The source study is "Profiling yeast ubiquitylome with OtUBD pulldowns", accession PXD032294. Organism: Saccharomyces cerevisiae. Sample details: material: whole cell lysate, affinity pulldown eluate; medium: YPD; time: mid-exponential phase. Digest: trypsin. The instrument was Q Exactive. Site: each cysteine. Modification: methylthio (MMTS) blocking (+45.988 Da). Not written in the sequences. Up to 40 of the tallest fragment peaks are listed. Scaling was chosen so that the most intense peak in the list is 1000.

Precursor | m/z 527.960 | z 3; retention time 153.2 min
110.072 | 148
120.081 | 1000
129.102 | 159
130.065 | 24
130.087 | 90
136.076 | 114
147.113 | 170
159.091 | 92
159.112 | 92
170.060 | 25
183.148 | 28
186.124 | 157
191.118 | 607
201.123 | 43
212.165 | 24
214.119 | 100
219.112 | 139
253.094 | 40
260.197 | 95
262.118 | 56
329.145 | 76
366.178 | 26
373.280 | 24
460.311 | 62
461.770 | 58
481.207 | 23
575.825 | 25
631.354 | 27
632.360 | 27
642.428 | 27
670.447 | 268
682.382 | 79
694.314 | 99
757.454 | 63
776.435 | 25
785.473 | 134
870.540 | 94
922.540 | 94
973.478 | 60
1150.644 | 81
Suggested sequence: AFNVDLHDPLSLLK (confidence 99%)
Bonds covered: 9 of 13; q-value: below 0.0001; Protein match: Protein BNI1 (BNI1, P41832); Order not fixed by the main ion series: A1-F2, N3-V4, D5-L6, P9-L10
Interpreted peaks: 147.113 [y1]; 260.197 [y2]; 373.280 [y3]; 460.311 [y4]; 670.447 [y6]; 785.473 [y7]; 922.540 [y8]; 461.770 [y8²⁺]; 1150.644 [y10]; 575.825 [y10²⁺]; 682.382 [y12²⁺]; 219.112 [b2]; 129.102 [y1-H2O]; 130.087 [y1-NH3]; 191.118 [a2]; 186.124 [int NV-CO]; 201.123 [int LS]; 214.119 [int NV]; 253.094 [int HD]; 262.118 [int FN]; 329.145 [int NVD]; 366.178 [int DLH]; 481.207 [int DLHD]; 110.072 [Imm-H]; 120.081 [Imm-F]